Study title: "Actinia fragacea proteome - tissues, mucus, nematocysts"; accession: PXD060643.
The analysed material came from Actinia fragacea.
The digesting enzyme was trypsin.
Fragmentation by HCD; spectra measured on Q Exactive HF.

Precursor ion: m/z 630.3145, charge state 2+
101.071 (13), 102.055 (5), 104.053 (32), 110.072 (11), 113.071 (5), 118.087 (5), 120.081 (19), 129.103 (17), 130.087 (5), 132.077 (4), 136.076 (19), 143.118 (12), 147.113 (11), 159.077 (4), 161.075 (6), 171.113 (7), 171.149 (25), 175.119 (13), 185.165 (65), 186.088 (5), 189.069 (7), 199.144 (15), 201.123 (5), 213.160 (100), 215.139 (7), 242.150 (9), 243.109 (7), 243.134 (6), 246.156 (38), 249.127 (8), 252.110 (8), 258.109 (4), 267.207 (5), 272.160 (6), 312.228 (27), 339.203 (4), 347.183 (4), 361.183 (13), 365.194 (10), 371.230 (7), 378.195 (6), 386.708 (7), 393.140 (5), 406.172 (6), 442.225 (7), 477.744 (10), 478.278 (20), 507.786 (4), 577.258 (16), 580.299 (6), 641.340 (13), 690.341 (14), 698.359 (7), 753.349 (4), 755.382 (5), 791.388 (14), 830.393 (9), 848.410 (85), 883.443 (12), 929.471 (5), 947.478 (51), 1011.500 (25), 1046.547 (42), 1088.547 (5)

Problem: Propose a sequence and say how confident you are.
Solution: HNLIYGGQAGMV (prob. 0.99)

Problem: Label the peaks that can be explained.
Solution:
m/z 101.071: Imm-Q
m/z 104.053: Imm-M
m/z 110.072: Imm-H
m/z 118.087: y1
m/z 136.076: Imm-Y
m/z 243.109: internal GGQ
m/z 249.127: y2
m/z 252.110: b2
m/z 347.183: b3-H2O
m/z 365.194: b3
m/z 378.195: b7^2
m/z 406.172: internal YGGQ
m/z 442.225: b8^2
m/z 477.744: b9^2
m/z 478.278: b4
m/z 641.340: b5
m/z 698.359: b6
m/z 755.382: b7
m/z 883.443: b8
m/z 1011.500: b10

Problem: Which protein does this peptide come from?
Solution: Uncharacterized protein LOC116305672 (LOC116305672, A0A6P8IWP5, Actinia tenebrosa), residues 212 to 223.

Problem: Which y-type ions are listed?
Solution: y1 and y2.

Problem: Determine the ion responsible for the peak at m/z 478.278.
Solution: The peak at m/z 478.278 is the ion b4, which here means the first 4 residues (HNLI), charge 1+.

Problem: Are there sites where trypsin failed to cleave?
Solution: Count: 0.